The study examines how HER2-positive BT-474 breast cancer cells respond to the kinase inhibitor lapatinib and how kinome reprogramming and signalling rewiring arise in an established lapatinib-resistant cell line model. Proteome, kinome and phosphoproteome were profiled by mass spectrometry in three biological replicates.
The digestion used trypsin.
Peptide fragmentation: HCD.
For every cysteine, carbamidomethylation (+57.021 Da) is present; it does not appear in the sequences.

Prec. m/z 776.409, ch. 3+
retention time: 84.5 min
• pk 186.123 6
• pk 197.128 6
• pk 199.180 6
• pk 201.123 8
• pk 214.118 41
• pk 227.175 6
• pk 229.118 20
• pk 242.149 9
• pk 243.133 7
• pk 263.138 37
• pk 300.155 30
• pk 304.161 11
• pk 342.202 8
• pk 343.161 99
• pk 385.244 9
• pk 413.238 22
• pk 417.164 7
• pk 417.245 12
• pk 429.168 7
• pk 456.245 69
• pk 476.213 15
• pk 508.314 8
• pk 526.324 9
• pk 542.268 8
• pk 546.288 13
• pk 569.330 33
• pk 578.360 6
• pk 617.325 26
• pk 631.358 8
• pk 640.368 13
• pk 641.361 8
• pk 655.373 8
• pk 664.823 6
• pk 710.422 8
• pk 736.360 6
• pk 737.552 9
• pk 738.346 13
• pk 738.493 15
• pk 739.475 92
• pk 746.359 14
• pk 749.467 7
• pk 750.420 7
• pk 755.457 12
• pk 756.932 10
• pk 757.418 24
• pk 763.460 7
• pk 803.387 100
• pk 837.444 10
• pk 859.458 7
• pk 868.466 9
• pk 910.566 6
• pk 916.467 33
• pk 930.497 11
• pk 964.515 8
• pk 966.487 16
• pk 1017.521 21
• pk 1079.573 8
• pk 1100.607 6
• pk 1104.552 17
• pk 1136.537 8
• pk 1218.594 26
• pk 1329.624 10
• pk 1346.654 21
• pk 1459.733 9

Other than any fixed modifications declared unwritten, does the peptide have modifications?
Yes, report carbamylation on the N-terminus.

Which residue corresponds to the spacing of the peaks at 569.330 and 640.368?
The observed gap, 71.038, agrees with the residue mass of alanine (A), 71.037.

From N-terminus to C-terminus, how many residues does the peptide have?
Its length is 21 residues.

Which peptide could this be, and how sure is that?
[+43.0058]-AVEILADIIQNSTLGEAEIER
Assignment confidence: secure, 99%

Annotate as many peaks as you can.
a2 186.12 | int. IL-CO 199.18 | int. VE-CO 201.12 | b2 214.12 | int. IL 227.18 | int. VE 229.12 | int. IQ 242.15 | int. EI 243.13 | int. LAD 300.16 | y2 304.16 | int. VEI 342.20 | b3 343.16 | int. ILAD 413.24 | y3 417.25 | b4 456.25 | y4 546.29 | b5 569.33 | y5 617.33 | b6 640.37 | y12-H2O 2+ 664.82 | y7 803.39 | y8 916.47 | y9 1017.52 | y10 1104.55 | y11 1218.59 | y12-NH3 1329.62 | y12 1346.65 | y13 1459.73

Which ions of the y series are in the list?
y2, y3, y4, y5, y7, y8, y9, y10, y11, y12 and y13.

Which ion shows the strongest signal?
The ion y7 accounts for m/z 803.387: the last 7 residues (GEAEIER), charge 1+.